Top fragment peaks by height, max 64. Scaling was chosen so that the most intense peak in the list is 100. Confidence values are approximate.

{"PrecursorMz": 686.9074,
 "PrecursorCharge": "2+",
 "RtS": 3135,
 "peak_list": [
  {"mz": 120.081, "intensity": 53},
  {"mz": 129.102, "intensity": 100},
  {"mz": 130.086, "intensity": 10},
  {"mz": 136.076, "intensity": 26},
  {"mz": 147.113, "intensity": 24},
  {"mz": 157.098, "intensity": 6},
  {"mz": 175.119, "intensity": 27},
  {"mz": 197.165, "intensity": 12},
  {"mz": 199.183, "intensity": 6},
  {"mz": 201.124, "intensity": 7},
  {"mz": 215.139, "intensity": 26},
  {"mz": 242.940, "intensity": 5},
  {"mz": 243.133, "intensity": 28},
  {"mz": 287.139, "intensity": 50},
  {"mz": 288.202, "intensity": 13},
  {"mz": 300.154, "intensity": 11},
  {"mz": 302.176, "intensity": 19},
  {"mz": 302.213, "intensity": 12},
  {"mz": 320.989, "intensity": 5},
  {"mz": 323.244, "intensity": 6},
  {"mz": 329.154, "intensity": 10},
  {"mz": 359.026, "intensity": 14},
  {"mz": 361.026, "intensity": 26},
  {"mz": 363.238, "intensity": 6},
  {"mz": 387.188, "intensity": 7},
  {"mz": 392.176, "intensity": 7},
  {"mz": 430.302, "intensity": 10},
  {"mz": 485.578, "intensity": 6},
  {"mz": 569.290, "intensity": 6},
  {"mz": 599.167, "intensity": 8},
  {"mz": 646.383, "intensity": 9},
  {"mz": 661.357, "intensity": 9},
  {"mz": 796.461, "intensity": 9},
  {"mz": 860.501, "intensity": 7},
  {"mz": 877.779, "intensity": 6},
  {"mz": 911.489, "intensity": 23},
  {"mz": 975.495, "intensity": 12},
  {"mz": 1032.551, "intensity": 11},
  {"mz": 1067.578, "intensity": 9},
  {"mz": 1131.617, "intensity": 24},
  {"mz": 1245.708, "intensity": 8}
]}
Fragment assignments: 147.113 y1 +K; 430.302 y4 +GIL; 646.383 y6 +TD; 860.501 y8 +TI; 1032.551 y10 +GD; 1131.617 y11 +V; 129.102 y1-18; 130.086 y1-17; 323.244 b3-18
Peptide: KIVGDTITDGILK (probable)
PTMs: none
Elemental formula: C61H109N15O20
Precursor error: +2.1 ppm
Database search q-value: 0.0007
Source protein: Proline dehydrogenase (PTTT1_LOCUS7017, A0A8J9RZQ4)
Location: 44-56
Order not fixed by the main ion series: K1-I2, G4-D5, T6-I7, T8-D9, G10-L12

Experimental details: The sample was sourced from Phaeodactylum tricornutum. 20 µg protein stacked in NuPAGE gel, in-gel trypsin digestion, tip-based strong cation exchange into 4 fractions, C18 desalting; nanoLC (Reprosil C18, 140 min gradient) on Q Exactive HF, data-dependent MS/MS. The sample: strain: Pt1 CCMP2561; material: cells; time: 7 days. Digest: trypsin. MS2 spectra: HCD, acquired on Q Exactive HF.